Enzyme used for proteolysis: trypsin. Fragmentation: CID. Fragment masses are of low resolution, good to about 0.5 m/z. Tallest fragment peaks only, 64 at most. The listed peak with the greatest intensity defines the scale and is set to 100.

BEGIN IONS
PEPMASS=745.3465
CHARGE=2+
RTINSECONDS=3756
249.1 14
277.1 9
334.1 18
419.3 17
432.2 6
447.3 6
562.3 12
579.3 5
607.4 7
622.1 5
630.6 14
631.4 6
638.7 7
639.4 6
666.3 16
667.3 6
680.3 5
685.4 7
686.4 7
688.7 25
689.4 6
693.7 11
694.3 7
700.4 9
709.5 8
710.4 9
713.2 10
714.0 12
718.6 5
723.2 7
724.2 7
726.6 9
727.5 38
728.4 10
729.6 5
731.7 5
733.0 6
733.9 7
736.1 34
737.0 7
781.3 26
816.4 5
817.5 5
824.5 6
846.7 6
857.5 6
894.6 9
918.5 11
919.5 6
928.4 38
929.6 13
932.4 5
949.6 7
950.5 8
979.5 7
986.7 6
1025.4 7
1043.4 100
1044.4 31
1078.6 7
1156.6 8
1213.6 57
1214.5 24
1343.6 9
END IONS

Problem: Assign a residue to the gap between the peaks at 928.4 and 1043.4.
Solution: Here the gap is 115.0, a match for aspartate (D) with its residue mass of 115.0.

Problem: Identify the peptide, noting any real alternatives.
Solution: LYGIDFDSM[Oxidation]DAVK
Confidence: secure

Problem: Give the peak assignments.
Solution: {"a2+": 249.1, "b2+": 277.1, "b3+": 334.1, "a4+": 419.3, "y4+": 432.2, "b4+": 447.3, "b5+": 562.3, "y5+": 579.3, "y11++": 607.4, "y6+": 666.3, "y6+ isotope": 667.3, "y12++": 688.7, "precursor-H2O++": 736.1, "y7+": 781.3, "b7+": 824.5, "y8+": 928.4, "y8+ isotope": 929.6, "y9-H2O+": 1025.4, "y9+": 1043.4, "y9+ isotope": 1044.4, "y10+": 1156.6, "y11+": 1213.6, "y11+ isotope": 1214.5, "b12+": 1343.6}

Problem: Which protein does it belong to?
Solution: UDP-N-acetyl-D-galactosamine dehydrogenase (SAMN02745229_01345, A0A1M5XVC5, Butyrivibrio fibrisolvens), residues 369 to 381.

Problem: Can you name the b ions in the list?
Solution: b2, b3, b4, b5, b7 and b12.

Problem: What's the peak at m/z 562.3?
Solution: That's b5+ at m/z 562.3, in other words the first 5 residues (LYGID), charge 1+.